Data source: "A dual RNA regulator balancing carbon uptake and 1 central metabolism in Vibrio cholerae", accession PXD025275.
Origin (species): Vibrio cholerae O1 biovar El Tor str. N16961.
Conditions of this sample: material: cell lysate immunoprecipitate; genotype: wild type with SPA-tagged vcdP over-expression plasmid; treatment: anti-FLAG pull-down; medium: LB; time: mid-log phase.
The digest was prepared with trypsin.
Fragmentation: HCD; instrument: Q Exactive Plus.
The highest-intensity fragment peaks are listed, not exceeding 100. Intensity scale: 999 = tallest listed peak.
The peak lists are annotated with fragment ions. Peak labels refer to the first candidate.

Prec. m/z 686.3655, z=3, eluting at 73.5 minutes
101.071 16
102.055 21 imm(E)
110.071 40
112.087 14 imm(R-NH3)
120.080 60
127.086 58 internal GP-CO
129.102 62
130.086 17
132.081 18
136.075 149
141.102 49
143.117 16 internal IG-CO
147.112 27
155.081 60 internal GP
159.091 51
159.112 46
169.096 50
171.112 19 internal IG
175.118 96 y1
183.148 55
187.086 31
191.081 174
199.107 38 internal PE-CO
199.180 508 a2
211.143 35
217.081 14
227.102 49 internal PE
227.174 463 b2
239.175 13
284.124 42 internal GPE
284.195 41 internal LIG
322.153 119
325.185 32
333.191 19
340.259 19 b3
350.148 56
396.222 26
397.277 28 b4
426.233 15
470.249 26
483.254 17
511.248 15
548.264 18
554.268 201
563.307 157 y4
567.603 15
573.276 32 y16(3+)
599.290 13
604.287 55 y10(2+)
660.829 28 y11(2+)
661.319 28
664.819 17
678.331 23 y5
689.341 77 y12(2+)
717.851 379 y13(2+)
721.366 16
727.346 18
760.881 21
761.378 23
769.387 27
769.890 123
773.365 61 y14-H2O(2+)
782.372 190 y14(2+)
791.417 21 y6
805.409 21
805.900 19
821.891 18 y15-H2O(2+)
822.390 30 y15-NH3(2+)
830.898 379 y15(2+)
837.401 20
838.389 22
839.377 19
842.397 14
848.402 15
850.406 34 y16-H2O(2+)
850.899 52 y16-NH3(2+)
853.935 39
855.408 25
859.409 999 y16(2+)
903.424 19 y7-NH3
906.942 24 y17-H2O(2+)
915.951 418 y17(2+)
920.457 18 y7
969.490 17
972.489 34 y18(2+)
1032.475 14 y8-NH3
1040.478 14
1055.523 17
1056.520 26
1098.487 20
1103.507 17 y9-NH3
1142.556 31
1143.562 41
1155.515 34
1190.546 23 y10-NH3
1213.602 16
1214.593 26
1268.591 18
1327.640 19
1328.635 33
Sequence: LLIGPEGGLSAEEIDMTRR
Probability: 0.90
Chemical formula: C87H149N25O30S
Mass error: +6.0 ppm
Intensity explained: 67%
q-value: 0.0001
Organism: Vibrio cholerae
Neutral mass: 2056.075 Da